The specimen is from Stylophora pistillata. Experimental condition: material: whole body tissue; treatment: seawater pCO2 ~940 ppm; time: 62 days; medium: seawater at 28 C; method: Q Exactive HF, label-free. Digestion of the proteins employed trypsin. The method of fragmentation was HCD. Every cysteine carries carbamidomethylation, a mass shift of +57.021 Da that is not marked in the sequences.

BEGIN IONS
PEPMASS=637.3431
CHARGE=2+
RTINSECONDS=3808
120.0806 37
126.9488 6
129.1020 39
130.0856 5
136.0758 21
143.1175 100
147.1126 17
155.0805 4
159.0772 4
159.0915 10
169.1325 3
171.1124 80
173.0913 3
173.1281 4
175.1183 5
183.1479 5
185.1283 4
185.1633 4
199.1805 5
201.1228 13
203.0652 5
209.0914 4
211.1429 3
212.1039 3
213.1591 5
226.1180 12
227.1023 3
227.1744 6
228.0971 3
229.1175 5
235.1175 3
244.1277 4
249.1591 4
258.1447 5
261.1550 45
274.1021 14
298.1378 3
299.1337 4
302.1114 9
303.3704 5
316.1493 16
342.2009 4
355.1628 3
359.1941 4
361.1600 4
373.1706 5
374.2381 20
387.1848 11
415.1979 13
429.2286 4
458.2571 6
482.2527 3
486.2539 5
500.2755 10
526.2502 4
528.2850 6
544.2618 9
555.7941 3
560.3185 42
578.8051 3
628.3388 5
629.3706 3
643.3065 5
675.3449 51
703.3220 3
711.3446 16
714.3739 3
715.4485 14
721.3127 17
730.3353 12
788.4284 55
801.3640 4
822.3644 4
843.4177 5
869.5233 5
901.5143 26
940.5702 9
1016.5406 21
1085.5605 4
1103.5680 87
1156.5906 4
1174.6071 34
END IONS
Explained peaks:
| m/z | ion |
|---|---|
| 129.1020 | y1-H2O |
| 130.0856 | y1-NH3 |
| 143.1175 | a2 |
| 147.1126 | y1 |
| 159.0772 | internal-AS |
| 159.0915 | imm(W) |
| 171.1124 | b2 |
| 199.1805 | internal-LL-CO |
| 201.1228 | internal-DL-CO |
| 203.0652 | internal-SD |
| 227.1744 | internal-LL |
| 229.1175 | internal-DL |
| 244.1277 | y2-NH3 |
| 258.1447 | b3 |
| 261.1550 | y2 |
| 274.1021 | internal-ASD |
| 298.1378 | internal-SDL-H2O |
| 302.1114 | internal-DW |
| 316.1493 | internal-SDL |
| 342.2009 | internal-DLL |
| 355.1628 | b4-H2O |
| 373.1706 | b4 |
| 374.2381 | y3 |
| 387.1848 | internal-ASDL |
| 415.1979 | internal-LDW |
| 458.2571 | a5 |
| 486.2539 | b5 |
| 560.3185 | y4 |
| 578.8051 | y10-H2O²⁺ |
| 628.3388 | p-H2O²⁺ |
| 675.3449 | y5 |
| 788.4284 | y6 |
| 901.5143 | y7 |
| 1016.5406 | y8 |
| 1085.5605 | y9-H2O |
| 1103.5680 | y9 |
| 1156.5906 | y10-H2O |
| 1174.6071 | y10 |
ID: VASDLLDWINK (very strong, 99%)
Chemical formula: C58H92N14O18
Monoisotopic mass: 1272.6714 Da
Precursor mass error: +0.2 ppm
Intensity explained: 73%
Cleavages seen: 10 of 10
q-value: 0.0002
Source protein: Alpha-actinin-1 (ACTN1, A0A2B4S9F1)
Protein's organism: Stylophora pistillata
Measured neutral mass: 1272.672 Da
Order not shown by the fragments: none